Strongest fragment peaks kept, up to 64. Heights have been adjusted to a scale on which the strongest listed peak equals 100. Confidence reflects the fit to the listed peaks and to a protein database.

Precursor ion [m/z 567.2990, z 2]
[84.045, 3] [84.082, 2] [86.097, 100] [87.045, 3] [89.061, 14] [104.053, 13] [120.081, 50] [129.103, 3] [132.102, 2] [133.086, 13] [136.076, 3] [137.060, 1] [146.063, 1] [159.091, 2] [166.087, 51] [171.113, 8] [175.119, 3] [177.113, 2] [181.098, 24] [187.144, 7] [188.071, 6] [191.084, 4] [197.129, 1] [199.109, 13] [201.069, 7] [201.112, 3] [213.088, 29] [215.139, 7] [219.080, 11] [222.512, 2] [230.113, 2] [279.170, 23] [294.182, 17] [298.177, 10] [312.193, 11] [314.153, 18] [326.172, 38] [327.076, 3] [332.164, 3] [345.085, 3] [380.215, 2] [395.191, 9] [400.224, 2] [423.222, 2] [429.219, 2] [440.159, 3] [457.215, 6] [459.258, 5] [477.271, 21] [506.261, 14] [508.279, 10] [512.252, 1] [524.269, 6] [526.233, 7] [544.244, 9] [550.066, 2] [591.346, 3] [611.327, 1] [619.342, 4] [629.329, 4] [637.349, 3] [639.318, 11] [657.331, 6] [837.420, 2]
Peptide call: MSIPDIPTLF [secure]
Calculated mass: 1132.5838 Da; Precursor mass error: -0.3 ppm; Explained intensity: 80%; Protein match: Fumarylacetoacetase-like C-terminal domain-containing protein (SMACR_01852, A0A8S9A0D3); Location: 94-103; Taxon: Sordaria macrospora; Specificity: one end was not made by the enzyme; Residues the ladder does not order: M1-S2
Annotated peaks: imm L/I 86.097, imm M 104.053, imm F 120.081, y1 166.087, internal PT-CO 171.113, internal PT-H2O 181.098, internal TL-CO 187.144, a2 191.084, internal TL-H2O 197.129, internal PT 199.109, b2-H2O 201.069, internal PD 213.088, internal TL 215.139, b2 219.080, y2 279.170, internal IPT-H2O 294.182, internal SIP 298.177, internal IPT 312.193, b3-H2O 314.153, internal IPD 326.172, b3 332.164, y3 380.215, internal PDIP 423.222, b4 429.219, y4-H2O 459.258, y4 477.271, internal PDIPT 524.269, b5-H2O 526.233, b5 544.244, a6 629.329, b6-H2O 639.318, b6 657.331, b8-H2O 837.420

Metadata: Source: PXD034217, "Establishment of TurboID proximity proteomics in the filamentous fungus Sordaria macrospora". Sampled organism(s): Sordaria macrospora. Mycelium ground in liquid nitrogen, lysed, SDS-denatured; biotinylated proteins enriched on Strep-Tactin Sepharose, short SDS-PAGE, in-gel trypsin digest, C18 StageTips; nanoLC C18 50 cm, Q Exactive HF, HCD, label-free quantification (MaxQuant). Sample conditions: material: mycelium; medium: Sordaria Westergaard's medium with 50 nM biotin and 40 mg/L arginine; time: 4 days growth; treatment: biotin boost 10 µM, 30 min; extract: biotin affinity purification (Strep-Tactin). The digestion used trypsin. Measurements were performed with Q Exactive HF as the instrument. Fragments with a clear isotope pattern were recalculated as singly charged ions.